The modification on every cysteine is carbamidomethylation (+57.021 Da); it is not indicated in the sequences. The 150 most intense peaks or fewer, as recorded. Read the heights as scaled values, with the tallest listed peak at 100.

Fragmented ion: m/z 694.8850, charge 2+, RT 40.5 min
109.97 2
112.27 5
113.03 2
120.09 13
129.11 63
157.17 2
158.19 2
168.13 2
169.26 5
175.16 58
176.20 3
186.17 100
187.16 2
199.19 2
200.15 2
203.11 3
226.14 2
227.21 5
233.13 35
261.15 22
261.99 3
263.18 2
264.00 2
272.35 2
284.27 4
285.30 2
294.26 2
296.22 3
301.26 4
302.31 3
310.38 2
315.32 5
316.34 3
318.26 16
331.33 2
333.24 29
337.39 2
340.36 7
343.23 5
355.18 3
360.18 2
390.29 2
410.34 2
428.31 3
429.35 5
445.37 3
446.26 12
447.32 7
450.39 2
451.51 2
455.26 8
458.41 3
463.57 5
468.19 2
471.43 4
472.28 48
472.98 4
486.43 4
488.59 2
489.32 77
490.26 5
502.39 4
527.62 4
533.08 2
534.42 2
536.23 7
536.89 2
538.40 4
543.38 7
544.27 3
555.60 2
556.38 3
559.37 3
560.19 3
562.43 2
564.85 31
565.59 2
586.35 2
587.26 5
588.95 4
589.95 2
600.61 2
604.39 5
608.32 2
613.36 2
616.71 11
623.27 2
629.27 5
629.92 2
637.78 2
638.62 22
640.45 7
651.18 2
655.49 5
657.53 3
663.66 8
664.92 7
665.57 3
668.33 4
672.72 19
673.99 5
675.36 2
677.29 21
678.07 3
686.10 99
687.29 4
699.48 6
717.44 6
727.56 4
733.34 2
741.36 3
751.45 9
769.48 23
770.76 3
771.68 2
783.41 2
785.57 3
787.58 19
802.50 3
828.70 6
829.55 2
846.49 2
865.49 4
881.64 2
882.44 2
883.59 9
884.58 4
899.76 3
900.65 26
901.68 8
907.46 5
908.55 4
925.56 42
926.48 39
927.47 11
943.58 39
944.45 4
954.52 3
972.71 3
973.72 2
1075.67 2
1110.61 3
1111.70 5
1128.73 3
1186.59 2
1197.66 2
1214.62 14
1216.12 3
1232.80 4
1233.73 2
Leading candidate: LFGKPEIDGTRR
ID confidence: 0.99
Molecular formula: C61H101N19O18
Calculated mass: 1387.7572 Da
Error: -1.3 ppm
Observed mass: 1387.755 Da
Residues whose order the peaks leave open: G9-T10
Peak identities: 120.09 (imm F), 175.16 (y1), 233.13 (a2), 261.15 (b2), 318.26 (b3), 331.33 (y2), 428.31 (b4-H2O), 429.35 (b4-NH3), 446.26 (b4), 472.28 (y8²⁺), 489.32 (y4), 490.26 (y4 M+1), 543.38 (b5), 544.27 (b5 M+1), 564.85 (y10²⁺), 604.39 (y5), 638.62 (y11²⁺), 686.10 (parent-H2O²⁺), 699.48 (y6-H2O), 717.44 (y6), 785.57 (b7), 846.49 (y7), 883.59 (b8-NH3), 884.58 (b8-NH3 M+1), 900.65 (b8), 901.68 (b8 M+1), 943.58 (y8), 944.45 (y8 M+1), 1110.61 (y10-H2O), 1128.73 (y10), 1214.62 (b11)

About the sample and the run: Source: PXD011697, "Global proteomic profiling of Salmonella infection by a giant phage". Sample details: organism: Salmonella enterica serovar Typhimurium; material: cells; medium: M9CA medium with glucose. Proteolytic enzyme: trypsin. Source instrument: Orbitrap Fusion Lumos. Fragment masses are of low resolution, good to about 0.5 m/z.